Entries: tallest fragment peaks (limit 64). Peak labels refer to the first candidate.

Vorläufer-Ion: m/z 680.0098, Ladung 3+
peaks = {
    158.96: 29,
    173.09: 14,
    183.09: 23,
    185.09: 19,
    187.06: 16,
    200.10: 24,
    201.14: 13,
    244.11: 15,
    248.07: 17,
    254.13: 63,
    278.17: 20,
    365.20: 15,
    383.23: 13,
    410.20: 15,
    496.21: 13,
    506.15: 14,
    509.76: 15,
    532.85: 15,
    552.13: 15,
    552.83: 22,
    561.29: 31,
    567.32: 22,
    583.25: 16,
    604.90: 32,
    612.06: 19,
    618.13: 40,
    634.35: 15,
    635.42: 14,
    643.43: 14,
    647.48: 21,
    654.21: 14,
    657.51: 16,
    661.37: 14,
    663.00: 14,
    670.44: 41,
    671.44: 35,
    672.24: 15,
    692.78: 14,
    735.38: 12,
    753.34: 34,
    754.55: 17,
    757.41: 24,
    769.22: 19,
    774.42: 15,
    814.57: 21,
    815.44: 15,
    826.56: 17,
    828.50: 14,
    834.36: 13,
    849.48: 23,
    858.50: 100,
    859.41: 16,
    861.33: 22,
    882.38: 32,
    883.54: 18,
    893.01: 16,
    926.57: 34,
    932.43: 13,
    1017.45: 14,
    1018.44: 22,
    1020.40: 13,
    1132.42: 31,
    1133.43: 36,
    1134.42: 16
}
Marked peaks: y_2+ = 254.13, y_3+ = 383.23, y_4+ = 496.21, y_5+ = 567.32, y_7+ = 753.34, y_8+ = 882.38, y_9+ = 1018.44, y_9++ = 509.76, y_10+ = 1133.43, y_12++ = 692.78, y_13++ = 757.41, y_15++ = 858.50, y_16++ = 926.57, y_16+++ = 618.13, b_2+ = 187.06, b_4+ = 410.20, b_6+ = 654.21, b_7+ = 769.22, b_9+ = 1020.40, b_11++ = 643.43, b_15++ = 828.50, b_16++ = 893.01, y_3-H2O+ = 365.20, y_7-H2O+ = 735.38, b_11-H2O++ = 634.35, a_2+ = 158.96, y_8+ isotope = 883.54, y_10+ isotope = 1134.42
Match: GEK(+8)SDEDK(+8)DK(+8)EGEALEVK(+8)
How sure: 99%
Chemical formula: C58[13C]24H136N14[15N]8O36
Theoretical neutral mass: 2037.0056 Da
Mass error: +1.0 ppm
Intensity explained: 50%
Bond coverage: 14 of 17
From protein: Mitochondrial import receptor subunit TOM70 (TOMM70, O94826)
Location: 276-293
Observed mass: 2037.008 Da
Stretches of unproven order: G1-E2, G12-E13, V17-K18

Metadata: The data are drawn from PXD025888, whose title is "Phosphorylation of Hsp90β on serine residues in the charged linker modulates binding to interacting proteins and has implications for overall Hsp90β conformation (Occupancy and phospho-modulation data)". Sampled organism(s): Homo sapiens. The spectra were recorded on Orbitrap Fusion. Fragments were measured at unit resolution, so match them within 0.5 m/z.